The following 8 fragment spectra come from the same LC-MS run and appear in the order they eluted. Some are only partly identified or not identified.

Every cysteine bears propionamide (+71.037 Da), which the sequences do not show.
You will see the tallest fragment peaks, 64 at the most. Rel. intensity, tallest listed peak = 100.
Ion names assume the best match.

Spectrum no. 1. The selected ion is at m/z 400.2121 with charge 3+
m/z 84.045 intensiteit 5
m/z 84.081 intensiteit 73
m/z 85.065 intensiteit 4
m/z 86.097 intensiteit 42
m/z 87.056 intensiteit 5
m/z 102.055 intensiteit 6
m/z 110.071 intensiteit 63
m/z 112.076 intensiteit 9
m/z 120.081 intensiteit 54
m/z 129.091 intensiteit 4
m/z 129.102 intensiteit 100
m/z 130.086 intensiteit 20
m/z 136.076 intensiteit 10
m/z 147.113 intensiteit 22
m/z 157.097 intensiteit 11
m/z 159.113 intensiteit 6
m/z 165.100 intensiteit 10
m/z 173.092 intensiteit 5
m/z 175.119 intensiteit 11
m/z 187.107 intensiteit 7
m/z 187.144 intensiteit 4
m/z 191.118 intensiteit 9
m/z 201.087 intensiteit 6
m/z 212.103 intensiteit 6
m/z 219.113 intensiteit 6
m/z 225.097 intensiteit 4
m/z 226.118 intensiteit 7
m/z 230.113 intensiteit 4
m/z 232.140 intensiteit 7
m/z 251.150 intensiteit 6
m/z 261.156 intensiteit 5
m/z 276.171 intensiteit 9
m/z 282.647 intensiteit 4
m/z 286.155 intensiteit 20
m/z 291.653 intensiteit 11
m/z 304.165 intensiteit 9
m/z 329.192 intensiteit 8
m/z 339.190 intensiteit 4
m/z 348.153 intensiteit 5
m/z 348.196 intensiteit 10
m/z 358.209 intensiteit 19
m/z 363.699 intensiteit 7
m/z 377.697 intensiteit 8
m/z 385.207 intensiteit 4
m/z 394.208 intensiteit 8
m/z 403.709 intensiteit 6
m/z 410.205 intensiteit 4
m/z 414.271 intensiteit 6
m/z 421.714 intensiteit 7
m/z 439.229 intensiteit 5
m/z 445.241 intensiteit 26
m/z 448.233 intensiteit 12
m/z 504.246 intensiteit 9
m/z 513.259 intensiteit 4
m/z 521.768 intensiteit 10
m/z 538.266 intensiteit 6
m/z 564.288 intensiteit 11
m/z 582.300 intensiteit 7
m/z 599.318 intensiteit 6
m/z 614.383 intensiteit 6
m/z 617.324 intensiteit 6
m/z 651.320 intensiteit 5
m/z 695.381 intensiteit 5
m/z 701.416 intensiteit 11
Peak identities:
| m/z | ion |
|---|---|
| 84.045 | immonium E-18 |
| 84.081 | immonium K-17 |
| 86.097 | immonium L/I |
| 87.056 | immonium N |
| 102.055 | immonium E |
| 110.071 | immonium H |
| 120.081 | immonium F |
| 129.102 | a1 |
| 130.086 | y1-17 |
| 147.113 | y1 |
| 157.097 | b1 |
| 173.092 | int AE-28 |
| 191.118 | int FA-28 |
| 201.087 | int AE |
| 212.103 | int PN |
| 219.113 | int FA |
| 225.097 | int HS |
| 251.150 | int LH |
| 261.156 | y2 |
| 276.171 | a2 |
| 282.647 | y5-18^2 |
| 286.155 | b2-18 |
| 291.653 | y5^2 |
| 304.165 | b2 |
| 339.190 | y6-18^2 |
| 348.153 | int FAE |
| 348.196 | y6^2 |
| 358.209 | y3 |
| 377.697 | b6^2 |
| 394.208 | p-18^3 |
| 403.709 | y7-18^2 |
| 439.229 | y8-18^2 |
| 445.241 | y4 |
| 448.233 | y8^2 |
| 504.246 | b4 |
| 513.259 | y9-17^2 |
| 521.768 | y9^2 |
| 564.288 | y5-18 |
| 582.300 | y5 |
| 599.318 | b5-18 |
| 617.324 | b5 |
| 695.381 | y6 |
Top candidate: (+27.99)-KFAELHSPNK
ID confidence: 85%

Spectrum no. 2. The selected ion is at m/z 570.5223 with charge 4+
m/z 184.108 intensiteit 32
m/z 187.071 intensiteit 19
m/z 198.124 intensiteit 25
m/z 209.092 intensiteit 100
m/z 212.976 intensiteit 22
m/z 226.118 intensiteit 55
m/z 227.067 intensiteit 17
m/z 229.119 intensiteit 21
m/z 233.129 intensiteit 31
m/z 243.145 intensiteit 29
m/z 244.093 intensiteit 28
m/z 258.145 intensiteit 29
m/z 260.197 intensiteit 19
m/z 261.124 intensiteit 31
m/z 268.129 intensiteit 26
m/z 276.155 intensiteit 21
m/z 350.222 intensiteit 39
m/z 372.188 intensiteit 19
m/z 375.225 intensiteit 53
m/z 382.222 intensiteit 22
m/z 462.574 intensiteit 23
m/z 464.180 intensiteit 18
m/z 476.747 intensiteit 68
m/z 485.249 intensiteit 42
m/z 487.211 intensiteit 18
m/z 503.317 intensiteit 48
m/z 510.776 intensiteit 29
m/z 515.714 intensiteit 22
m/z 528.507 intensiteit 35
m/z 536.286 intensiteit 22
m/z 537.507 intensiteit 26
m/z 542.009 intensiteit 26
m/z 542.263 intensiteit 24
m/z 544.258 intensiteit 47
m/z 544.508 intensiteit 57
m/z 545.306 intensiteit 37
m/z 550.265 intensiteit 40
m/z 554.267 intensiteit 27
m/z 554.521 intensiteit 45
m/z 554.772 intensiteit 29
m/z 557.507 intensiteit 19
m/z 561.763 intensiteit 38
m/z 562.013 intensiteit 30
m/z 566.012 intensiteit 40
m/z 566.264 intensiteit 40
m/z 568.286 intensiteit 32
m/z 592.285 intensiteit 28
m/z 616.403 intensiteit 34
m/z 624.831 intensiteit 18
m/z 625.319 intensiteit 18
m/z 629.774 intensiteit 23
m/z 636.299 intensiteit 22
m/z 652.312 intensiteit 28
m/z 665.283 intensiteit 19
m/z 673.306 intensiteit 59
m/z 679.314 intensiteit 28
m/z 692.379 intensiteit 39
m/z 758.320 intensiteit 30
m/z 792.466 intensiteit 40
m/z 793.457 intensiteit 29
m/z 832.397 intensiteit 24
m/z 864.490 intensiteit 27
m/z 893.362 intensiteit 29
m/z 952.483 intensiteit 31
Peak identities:
| m/z | ion |
|---|---|
| 226.118 | b2-17 |
| 243.145 | b2 |
| 258.145 | y2-18 |
| 276.155 | y2 |
| 350.222 | y6-64^2 |
| 372.188 | b3 |
| 375.225 | y3 |
| 382.222 | y6^2 |
| 462.574 | y12^3 |
| 487.211 | b4 |
| 503.317 | y4 |
| 510.776 | y9^2 |
| 515.714 | b8^2 |
| 536.286 | y10-64^2 |
| 566.012 | p-17^4 |
| 566.264 | p-17^4 isotope |
| 568.286 | y10^2 |
| 616.403 | y5 |
| 624.831 | y11^2 |
| 629.774 | b10^2 |
| 636.299 | y16^3 |
| 665.283 | b11^2 |
| 679.314 | y17^3 |
| 758.320 | b13^2 |
| 832.397 | y14^2 |
| 893.362 | b7 |
Top candidate: NKEDQYDHLDAADM(+15.99)LKVEK at M+1
ID confidence: 99%

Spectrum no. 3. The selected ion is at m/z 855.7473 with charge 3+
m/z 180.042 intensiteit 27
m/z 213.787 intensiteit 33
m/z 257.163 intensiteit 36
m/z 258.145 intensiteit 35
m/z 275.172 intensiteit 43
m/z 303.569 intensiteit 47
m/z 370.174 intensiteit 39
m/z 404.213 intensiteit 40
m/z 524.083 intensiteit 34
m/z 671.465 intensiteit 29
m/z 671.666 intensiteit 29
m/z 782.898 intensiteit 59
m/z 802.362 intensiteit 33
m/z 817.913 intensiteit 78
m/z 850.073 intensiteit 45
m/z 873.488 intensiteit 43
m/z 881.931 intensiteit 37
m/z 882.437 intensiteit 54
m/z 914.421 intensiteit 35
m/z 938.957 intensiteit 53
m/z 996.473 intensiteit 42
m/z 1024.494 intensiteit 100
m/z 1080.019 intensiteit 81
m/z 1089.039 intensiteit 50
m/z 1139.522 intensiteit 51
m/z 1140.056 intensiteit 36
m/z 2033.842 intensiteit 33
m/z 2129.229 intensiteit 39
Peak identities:
| m/z | ion |
|---|---|
| 258.145 | y2-17 |
| 275.172 | y2 |
| 370.174 | b5-18 |
| 404.213 | y3 |
| 817.913 | y15^2 |
| 873.488 | y7 |
| 881.931 | y16^2 |
| 882.437 | y16^2 isotope |
| 938.957 | y17^2 |
| 1024.494 | y19^2 |
| 1080.019 | y20-17^2 |
Top candidate: AAGSTQGNNQASNSSSEVKDLLEQK at M+2
ID confidence: 90%

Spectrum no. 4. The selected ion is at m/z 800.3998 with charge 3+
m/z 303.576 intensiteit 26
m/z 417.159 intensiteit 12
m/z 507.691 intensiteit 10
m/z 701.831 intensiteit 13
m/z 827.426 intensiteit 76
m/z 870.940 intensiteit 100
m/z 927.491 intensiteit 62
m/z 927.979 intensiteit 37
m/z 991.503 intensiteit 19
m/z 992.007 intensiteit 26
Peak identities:
| m/z | ion |
|---|---|
| 417.159 | b4 |
| 827.426 | y15^2 |
| 870.940 | y16^2 |
| 927.491 | y17^2 |
| 991.503 | y18^2 |
| 992.007 | y18^2 isotope |
Top candidate: ESAEQLSGPGPSLRPQNSTTWR at M+1
ID confidence: 60%

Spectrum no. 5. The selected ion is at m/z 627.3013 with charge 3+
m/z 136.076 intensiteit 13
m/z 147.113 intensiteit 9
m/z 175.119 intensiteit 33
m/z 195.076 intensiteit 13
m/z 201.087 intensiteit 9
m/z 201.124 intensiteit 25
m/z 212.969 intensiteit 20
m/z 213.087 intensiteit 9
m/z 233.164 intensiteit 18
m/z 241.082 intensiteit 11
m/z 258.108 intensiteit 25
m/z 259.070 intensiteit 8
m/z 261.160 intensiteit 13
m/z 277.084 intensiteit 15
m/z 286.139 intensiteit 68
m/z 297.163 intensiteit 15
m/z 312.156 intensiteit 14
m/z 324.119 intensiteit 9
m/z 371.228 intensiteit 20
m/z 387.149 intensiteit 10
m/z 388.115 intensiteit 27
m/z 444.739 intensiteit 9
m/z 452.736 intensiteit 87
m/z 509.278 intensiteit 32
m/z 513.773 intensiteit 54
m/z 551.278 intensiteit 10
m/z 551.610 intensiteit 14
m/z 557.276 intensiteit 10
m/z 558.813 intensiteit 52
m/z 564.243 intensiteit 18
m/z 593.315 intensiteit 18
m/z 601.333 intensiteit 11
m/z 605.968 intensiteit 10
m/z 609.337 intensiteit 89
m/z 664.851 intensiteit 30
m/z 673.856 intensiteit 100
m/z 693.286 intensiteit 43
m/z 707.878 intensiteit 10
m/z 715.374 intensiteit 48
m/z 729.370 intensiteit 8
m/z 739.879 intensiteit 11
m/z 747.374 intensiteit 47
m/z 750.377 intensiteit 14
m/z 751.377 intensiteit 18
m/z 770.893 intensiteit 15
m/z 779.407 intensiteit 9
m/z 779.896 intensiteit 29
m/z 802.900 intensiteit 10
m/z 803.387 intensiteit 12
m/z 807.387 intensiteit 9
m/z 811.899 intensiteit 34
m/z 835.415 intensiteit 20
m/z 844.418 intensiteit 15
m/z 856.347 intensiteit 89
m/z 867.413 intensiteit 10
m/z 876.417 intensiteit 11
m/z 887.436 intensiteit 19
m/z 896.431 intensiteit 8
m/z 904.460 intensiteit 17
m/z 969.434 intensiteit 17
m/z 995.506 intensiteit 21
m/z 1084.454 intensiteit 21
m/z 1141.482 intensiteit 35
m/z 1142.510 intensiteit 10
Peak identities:
| m/z | ion |
|---|---|
| 175.119 | y1 |
| 201.087 | int AE |
| 201.124 | int TV |
| 258.108 | b3 |
| 277.084 | int EM(+15.99) |
| 297.163 | y4^2 |
| 312.156 | int PVD |
| 387.149 | b4 |
| 452.736 | y7^2 |
| 509.278 | y8^2 |
| 558.813 | y9^2 |
| 593.315 | y4 |
| 605.968 | p-64^3 |
| 609.337 | y10^2 |
| 664.851 | y11-18^2 |
| 673.856 | y11^2 |
| 715.374 | y12-64^2 |
| 747.374 | y12^2 |
| 779.896 | y13-64^2 |
| 802.900 | y13-18^2 |
| 803.387 | y13-17^2 |
| 811.899 | y13^2 |
| 844.418 | y14-64^2 |
| 867.413 | y14-18^2 |
| 876.417 | y14^2 |
| 887.436 | y7-17 |
| 904.460 | y7 |
Top candidate: GAEEM(+15.99)ETVIPVDVM(+31.99)RR
ID confidence: 85%

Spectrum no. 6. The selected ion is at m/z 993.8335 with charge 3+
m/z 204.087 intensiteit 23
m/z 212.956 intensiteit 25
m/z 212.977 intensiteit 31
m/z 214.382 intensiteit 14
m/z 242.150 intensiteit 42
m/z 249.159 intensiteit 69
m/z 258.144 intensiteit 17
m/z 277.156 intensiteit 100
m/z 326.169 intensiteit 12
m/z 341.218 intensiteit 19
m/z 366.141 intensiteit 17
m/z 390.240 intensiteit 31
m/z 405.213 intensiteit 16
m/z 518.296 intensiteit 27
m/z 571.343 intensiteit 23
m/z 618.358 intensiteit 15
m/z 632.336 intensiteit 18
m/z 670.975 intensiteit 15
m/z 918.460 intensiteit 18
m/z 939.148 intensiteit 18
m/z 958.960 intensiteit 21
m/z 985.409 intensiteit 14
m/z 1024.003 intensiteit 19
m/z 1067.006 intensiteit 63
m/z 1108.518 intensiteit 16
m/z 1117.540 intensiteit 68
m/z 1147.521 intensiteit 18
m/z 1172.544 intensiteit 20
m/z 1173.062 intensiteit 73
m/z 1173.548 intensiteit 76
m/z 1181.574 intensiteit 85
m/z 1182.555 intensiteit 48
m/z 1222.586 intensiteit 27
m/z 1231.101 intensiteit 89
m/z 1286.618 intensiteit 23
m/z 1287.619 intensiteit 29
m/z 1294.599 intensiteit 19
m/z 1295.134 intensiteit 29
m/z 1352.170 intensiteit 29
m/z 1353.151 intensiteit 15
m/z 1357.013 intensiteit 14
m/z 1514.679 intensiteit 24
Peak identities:
| m/z | ion |
|---|---|
| 242.150 | int LQ |
| 249.159 | a2 |
| 258.144 | y2-17 |
| 277.156 | b2 |
| 341.218 | int LQV |
| 390.240 | b3 |
| 405.213 | int YLQ |
| 518.296 | b4 |
| 632.336 | y6 |
| 918.460 | y9 |
| 958.960 | y18^2 |
| 1067.006 | y20^2 |
| 1108.518 | y21-18^2 |
| 1117.540 | y21^2 |
| 1172.544 | y11-17 |
| 1173.062 | y22-17^2 |
| 1173.548 | y11-17 isotope |
| 1181.574 | y22^2 |
| 1222.586 | y23-17^2 |
| 1231.101 | y23^2 |
| 1286.618 | y24-17^2 |
| 1295.134 | y24^2 |
Top candidate: IYLQVQTSELNTQAAERDASQGTAQQK at M+1
ID confidence: 90%

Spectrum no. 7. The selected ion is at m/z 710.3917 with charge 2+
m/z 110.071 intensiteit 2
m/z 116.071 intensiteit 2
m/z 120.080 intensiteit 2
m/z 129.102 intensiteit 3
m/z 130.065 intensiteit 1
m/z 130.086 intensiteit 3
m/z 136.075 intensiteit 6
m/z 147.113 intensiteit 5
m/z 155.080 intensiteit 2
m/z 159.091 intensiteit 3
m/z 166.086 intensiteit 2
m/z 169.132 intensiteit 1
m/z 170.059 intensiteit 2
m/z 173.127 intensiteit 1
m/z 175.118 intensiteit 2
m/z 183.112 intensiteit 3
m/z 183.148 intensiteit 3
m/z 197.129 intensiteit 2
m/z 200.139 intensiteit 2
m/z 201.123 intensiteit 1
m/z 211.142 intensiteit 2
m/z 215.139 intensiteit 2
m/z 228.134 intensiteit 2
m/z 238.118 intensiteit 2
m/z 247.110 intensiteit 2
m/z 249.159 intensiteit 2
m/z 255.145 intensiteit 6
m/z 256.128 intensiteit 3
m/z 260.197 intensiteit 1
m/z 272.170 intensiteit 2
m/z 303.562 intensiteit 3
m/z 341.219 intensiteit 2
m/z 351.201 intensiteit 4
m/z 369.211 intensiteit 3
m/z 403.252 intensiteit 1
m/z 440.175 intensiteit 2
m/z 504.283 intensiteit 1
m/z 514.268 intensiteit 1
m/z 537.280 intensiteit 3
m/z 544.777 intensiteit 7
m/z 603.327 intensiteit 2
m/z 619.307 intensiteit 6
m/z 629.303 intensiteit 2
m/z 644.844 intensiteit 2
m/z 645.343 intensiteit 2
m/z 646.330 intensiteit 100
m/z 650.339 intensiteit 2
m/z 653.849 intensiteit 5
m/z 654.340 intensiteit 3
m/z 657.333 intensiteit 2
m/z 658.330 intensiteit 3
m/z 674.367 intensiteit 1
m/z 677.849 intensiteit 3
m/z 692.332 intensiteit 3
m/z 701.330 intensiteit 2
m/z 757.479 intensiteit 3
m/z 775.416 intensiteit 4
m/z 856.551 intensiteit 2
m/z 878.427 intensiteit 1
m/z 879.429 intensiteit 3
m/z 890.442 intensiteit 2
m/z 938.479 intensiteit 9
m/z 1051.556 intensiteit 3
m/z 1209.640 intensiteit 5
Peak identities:
| m/z | ion |
|---|---|
| 129.102 | y1-18 |
| 130.086 | y1-17 |
| 136.075 | immonium Y |
| 147.113 | y1 |
| 183.148 | a2 |
| 211.142 | b2 |
| 238.118 | int PGT-18 |
| 256.128 | int PGT |
| 260.197 | y2 |
| 341.219 | a4 |
| 351.201 | b4-18 |
| 369.211 | b4 |
| 403.252 | y3 |
| 603.327 | y5 |
| 644.844 | y12-18^2 |
| 645.343 | y12-17^2 |
| 653.849 | y12^2 |
| 657.333 | y6-17 |
| 674.367 | y6 |
| 775.416 | y7 |
| 938.479 | y8 |
| 1051.556 | y9 |
| 1209.640 | y11 |
Top candidate: LPGTIYTAAEE(+14.02)IK
ID confidence: 85%
Competing matches: LPGTIYTAAE(+14.02)EIK (prob. 5%)
The site of the modification is ambiguous.

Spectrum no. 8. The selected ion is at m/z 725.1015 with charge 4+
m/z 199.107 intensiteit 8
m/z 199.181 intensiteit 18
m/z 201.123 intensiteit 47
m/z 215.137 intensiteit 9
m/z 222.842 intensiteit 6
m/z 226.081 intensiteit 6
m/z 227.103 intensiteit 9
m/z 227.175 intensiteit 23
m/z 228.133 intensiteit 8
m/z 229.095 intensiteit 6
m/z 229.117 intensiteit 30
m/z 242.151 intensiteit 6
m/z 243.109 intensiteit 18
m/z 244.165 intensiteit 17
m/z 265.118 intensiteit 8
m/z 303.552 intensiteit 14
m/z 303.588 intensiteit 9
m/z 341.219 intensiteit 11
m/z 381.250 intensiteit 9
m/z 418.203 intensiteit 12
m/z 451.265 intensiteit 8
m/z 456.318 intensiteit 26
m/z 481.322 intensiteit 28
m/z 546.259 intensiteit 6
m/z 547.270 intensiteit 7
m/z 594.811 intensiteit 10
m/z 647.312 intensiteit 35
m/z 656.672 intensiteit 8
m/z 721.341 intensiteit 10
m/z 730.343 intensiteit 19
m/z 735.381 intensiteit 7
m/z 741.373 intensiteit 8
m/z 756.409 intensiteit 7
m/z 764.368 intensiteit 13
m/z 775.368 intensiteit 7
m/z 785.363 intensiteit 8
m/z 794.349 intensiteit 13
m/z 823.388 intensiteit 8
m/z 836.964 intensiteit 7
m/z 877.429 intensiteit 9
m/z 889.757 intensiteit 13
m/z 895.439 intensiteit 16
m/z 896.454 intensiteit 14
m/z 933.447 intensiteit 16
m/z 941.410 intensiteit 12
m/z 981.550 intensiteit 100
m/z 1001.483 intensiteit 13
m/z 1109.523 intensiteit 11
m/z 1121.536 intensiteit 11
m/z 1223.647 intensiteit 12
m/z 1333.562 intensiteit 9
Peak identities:
| m/z | ion |
|---|---|
| 201.123 | a2 |
| 229.117 | b2 |
| 265.118 | y4-17^2 |
| 418.203 | y3 |
| 451.265 | int SIIH |
| 546.259 | y4 |
| 647.312 | y5 |
| 730.343 | y6-64 |
| 785.363 | y19^3 |
| 794.349 | y6 |
| 877.429 | b8-18 |
| 889.757 | y22^3 |
| 895.439 | b8 |
| 896.454 | b16^2 |
| 941.410 | y7 |
| 1121.536 | b10 |
| 1333.562 | y10 |
Top candidate: VESIIHSEPELSLKDNYFM(+15.99)TQNER at M+2
ID confidence: 90%

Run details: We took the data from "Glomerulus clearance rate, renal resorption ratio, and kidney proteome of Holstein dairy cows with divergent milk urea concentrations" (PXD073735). Sample species: Bos taurus. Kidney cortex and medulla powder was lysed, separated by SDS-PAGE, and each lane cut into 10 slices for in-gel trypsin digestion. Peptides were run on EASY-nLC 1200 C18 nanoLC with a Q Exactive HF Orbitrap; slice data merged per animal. enzyme=trypsin. Source instrument: Q Exactive HF.